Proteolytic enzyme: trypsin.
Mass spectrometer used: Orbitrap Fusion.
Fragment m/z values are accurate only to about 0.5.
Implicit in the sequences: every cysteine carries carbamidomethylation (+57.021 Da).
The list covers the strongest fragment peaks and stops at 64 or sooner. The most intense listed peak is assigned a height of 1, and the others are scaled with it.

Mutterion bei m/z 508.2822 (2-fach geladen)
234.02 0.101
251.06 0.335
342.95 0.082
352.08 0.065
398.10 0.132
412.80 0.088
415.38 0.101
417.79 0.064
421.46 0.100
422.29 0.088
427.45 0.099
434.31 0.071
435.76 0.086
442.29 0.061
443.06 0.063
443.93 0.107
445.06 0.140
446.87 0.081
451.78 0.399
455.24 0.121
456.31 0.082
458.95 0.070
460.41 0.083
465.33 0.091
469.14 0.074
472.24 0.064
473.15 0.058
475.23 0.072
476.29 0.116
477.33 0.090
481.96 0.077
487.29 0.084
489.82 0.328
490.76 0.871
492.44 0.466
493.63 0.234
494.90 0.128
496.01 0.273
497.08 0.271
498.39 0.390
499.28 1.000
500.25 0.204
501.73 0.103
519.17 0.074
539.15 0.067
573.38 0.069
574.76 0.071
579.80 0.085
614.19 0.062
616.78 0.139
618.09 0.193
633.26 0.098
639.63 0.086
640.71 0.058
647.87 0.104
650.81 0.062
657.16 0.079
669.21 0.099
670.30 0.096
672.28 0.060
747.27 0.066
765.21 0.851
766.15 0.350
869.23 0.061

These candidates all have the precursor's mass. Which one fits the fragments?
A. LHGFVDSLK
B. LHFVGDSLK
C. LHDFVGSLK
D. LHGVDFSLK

B (LHFVGDSLK). Count the b and y ions that match: 6 for A, 9 for B, 6 for C and 5 for D.

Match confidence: 99%
Ions assigned: b2 at 251.06, b3 at 398.10, y4-NH3 at 445.06, y8²⁺ at 451.78, a4 at 469.14, prec-H2O²⁺ at 499.28, y5 at 519.17, y6 at 618.09, b6 at 669.21, y7-H2O at 747.27, y7 at 765.21, y7+i at 766.15, b8 at 869.23